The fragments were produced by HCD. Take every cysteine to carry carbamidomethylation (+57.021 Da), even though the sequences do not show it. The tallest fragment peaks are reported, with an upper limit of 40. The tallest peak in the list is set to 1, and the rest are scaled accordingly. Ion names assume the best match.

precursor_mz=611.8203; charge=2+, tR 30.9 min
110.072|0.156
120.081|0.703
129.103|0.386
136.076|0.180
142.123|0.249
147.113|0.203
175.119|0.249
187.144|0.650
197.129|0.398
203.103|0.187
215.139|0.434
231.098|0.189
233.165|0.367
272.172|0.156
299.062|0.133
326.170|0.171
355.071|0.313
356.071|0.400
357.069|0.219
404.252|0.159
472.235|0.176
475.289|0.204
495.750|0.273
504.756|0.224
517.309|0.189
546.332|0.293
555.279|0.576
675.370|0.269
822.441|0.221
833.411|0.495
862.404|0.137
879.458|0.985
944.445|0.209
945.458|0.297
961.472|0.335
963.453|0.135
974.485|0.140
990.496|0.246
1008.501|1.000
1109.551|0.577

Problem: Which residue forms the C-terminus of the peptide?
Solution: Lysine (K).

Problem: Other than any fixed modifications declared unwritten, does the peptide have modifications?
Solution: No reportable modification.

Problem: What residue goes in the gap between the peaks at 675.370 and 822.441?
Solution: The gap comes to 147.071. The residue that fits is phenylalanine (F), residue mass 147.068.

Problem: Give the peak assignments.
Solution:
y1 +K 147.11
y3 +KE 404.25
y4 +A 475.29
y5 +A 546.33
y6 +E 675.37
y7 +F 822.44
y8 +G 879.46
y9 +E 1008.50
y9^2 504.76
y10 +T 1109.55
y10^2 555.28
b2 +IT 215.14
y1-H2O 129.10
y9-H2O 990.50
y9-H2O^2 495.75
b2-H2O 197.13
b3-H2O 326.17
a2 187.14
internal TE-CO 203.10
internal TE 231.10
imm(F) 120.08

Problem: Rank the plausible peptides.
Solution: ITEGFEAAKEK (high, 99%)

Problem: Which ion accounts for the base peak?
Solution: That peak, m/z 1008.501, is y9: the last 9 residues (EGFEAAKEK), charge 1+.

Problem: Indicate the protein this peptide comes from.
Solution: T-complex protein 1 subunit zeta (CCT6A, P40227), residues 119 to 129.

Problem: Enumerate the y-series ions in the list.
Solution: y1, y3, y4, y5, y6, y7, y8, y9 and y10.

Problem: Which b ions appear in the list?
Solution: b2.